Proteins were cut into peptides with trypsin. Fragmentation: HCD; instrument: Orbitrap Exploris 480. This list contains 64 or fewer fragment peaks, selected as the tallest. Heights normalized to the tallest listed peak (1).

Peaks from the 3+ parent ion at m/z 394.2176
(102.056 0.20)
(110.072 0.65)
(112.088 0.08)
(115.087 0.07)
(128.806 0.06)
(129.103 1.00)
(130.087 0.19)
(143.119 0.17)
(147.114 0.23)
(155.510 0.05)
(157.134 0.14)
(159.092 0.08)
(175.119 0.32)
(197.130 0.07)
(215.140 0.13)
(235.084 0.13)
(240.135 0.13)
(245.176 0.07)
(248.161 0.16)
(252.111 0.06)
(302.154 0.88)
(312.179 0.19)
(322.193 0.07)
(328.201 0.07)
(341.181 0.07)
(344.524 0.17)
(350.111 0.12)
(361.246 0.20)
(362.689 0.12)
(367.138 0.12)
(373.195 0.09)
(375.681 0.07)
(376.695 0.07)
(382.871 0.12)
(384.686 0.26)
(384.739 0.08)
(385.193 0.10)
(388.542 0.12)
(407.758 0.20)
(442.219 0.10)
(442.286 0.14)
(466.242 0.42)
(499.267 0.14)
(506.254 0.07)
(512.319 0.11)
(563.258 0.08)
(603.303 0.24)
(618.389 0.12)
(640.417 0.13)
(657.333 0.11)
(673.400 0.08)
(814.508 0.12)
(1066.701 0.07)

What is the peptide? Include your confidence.
DNHPVEKLTK
Confidence: 99%
Alternative assignments: none

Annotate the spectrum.
y1-H2O (129.103); Imm-H (110.072); y1 (147.114); y7^2 (407.758); Imm-E (102.056); y3 (361.246); y1-NH3 (130.087); y2 (248.161); precursor-NH3^3 (388.542); y5 (618.389); y7 (814.508); b3-NH3 (350.111); b3 (367.138); b5 (563.258); y4^2 (245.176)

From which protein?
NADH-quinone oxidoreductase subunit B (nuoB, A0A1M6KVK7, Desulfofundulus thermosubterraneus), residues 6 to 15.